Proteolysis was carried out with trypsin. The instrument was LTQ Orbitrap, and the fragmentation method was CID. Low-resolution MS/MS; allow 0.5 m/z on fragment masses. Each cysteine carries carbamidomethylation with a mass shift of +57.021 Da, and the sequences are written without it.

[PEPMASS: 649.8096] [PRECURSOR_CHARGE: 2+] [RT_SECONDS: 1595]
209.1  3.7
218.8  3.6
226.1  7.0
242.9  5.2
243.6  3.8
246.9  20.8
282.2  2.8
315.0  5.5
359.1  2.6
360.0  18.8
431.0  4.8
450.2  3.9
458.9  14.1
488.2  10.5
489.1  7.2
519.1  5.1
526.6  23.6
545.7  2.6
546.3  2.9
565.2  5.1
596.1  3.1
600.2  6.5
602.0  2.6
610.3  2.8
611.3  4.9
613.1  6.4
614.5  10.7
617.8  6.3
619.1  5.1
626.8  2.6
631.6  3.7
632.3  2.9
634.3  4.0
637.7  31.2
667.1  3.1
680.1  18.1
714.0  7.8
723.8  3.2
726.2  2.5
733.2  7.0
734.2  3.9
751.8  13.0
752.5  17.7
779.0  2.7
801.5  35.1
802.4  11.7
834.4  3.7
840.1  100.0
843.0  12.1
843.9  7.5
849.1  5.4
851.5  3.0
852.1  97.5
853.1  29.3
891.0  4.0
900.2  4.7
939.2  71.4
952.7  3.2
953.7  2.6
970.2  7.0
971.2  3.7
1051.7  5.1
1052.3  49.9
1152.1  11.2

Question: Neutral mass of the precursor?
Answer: The calculation (m/z − 1.00728) × 2 returns 1297.605 Da.

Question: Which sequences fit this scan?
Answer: {"VFIVCDDGM(+15.99)VK": 0.99}

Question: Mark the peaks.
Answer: {"a2": 218.8, "b2": 246.9, "b3": 360.0, "b4": 458.9, "y9^2+": 526.6, "y5": 565.2, "y10^2+": 600.2, "b5": 619.1, "y6": 680.1, "b6": 734.2, "y7": 840.1, "b7": 849.1, "y8": 939.2, "y9": 1052.3}